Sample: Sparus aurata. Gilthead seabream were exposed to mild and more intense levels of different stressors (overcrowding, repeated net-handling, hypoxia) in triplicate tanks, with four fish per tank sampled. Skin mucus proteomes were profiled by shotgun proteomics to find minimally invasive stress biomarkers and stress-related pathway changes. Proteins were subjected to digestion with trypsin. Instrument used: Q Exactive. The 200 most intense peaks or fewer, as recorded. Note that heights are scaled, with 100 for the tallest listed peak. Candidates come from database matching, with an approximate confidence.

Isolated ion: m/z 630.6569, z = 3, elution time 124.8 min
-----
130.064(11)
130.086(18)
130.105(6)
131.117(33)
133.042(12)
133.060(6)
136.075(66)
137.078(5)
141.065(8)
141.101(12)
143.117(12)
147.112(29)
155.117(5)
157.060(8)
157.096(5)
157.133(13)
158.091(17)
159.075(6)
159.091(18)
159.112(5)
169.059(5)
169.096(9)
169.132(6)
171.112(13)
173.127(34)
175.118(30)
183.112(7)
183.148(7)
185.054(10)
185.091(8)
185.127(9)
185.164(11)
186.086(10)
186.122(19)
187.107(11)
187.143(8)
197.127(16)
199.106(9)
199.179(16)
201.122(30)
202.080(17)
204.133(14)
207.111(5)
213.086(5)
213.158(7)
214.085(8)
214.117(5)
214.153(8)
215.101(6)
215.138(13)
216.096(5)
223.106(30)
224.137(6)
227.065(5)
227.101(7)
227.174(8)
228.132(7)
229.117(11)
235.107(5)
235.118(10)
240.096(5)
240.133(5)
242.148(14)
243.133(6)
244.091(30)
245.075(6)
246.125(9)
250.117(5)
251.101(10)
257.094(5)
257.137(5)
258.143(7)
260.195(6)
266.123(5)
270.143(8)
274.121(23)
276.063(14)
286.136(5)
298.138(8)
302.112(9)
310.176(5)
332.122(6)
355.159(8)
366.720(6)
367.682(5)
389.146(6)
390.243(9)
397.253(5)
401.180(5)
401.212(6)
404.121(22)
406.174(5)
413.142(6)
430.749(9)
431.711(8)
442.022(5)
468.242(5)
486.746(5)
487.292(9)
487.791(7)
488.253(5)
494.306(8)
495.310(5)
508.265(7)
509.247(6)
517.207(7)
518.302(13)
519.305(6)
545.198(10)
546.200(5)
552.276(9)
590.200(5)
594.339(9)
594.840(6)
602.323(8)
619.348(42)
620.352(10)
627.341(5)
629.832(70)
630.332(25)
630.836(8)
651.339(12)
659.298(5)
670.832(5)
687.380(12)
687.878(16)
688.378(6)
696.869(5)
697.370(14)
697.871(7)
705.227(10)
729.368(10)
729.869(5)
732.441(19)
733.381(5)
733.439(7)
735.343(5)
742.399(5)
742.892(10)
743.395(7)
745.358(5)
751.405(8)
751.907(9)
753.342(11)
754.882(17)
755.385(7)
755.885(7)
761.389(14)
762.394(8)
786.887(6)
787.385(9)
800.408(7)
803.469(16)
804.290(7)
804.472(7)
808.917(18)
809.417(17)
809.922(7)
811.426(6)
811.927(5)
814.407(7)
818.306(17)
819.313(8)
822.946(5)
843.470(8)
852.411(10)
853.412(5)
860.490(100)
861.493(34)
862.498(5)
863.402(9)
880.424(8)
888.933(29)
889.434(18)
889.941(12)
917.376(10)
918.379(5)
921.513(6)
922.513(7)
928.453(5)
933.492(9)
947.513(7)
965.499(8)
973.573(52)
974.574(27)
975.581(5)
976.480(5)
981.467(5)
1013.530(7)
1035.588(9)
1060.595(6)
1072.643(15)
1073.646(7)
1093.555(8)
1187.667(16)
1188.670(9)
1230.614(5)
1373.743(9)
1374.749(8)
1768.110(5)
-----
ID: IC(+57.02)DQWDVLGALTQSRK
Estimated confidence: 0.99
Modified residues: carbamidomethylation on C2
Theoretical neutral mass: 1888.9465 Da
Protein match: Actinin alpha 4 (ACTN4, A0A671W9K9)
Observed mass: 1888.949 Da
Residues the ladder does not order: S14-R15
Assigned peaks:
ion	m/z
y1-NH3	130.086
imm. C(cam)	133.042
y1	147.112
imm. W	159.091
int. LGA	242.148
a2	246.125
b2	274.121
y5 2+	310.176
y6 2+	366.720
b3	389.146
y3	390.243
int. WDV	401.180
int. C(+57.02)DQ	404.121
y8 2+	430.749
y9 2+	487.292
y9 2+ M+1	487.791
b4	517.207
y4	518.302
y4 M+1	519.305
int. DQWD	545.198
int. DQWD M+1	546.200
int. C(+57.02)DQW	590.200
y11 2+	594.339
y11 2+ M+1	594.840
y5-NH3	602.323
y5	619.348
y5 M+1	620.352
y12 2+	687.380
y12 2+ M+1	687.878
y12 2+ M+2	688.378
y13-H2O 2+	742.399
y13-NH3 2+	742.892
y13-NH3 2+ M+1	743.395
y13 2+	751.405
y13 2+ M+1	751.907
y14-NH3 2+	800.408
y7	803.469
y7 M+1	804.472
y14 2+	808.917
y14 2+ M+1	809.417
y14 2+ M+2	809.922
b6	818.306
b6 M+1	819.313
y8-NH3	843.470
y8	860.490
y8 M+1	861.493
y8 M+2	862.498
y15-NH3 2+	880.424
y15 2+	888.933
y15 2+ M+1	889.434
y15 2+ M+2	889.941
b7	917.376
b7 M+1	918.379
y9	973.573
y9 M+1	974.574
y9 M+2	975.581
y10	1072.643
y10 M+1	1073.646
y11	1187.667
y11 M+1	1188.670
y12	1373.743
y12 M+1	1374.749